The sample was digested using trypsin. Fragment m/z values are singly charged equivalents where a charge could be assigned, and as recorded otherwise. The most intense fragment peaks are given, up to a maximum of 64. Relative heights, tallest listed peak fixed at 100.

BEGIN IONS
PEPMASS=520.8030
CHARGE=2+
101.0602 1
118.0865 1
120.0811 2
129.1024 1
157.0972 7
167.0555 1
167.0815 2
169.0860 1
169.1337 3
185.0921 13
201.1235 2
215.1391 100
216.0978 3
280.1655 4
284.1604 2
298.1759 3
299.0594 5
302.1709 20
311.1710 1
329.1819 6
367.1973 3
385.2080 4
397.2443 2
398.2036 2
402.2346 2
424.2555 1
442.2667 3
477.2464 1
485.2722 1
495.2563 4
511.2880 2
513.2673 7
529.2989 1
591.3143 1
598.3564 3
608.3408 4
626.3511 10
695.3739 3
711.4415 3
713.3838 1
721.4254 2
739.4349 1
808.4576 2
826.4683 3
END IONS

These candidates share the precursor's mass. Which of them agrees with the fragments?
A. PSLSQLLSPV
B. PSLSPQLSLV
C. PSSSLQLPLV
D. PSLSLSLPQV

A, peptide PSLSQLLSPV. b and y ion matches: 10 for A, 4 for B, 3 for C and 4 for D.

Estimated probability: 99%
Fragment assignments: 118.0865 [y1], 157.0972 [a2], 167.0815 [b2-H2O], 185.0921 [b2], 201.1235 [int(SL)], 215.1391 [y2], 216.0978 [int(SQ)], 280.1655 [b3-H2O], 284.1604 [y3-H2O], 298.1759 [b3], 302.1709 [y3], 311.1710 [int(LSQ-H2O)], 329.1819 [int(LSQ)], 367.1973 [b4-H2O], 385.2080 [b4], 397.2443 [y4-H2O], 442.2667 [int(LSQL)], 485.2722 [a5], 495.2563 [b5-H2O], 513.2673 [b5], 598.3564 [a6], 608.3408 [b6-H2O], 626.3511 [b6], 711.4415 [a7], 721.4254 [b7-H2O], 739.4349 [b7], 808.4576 [b8-H2O], 826.4683 [b8]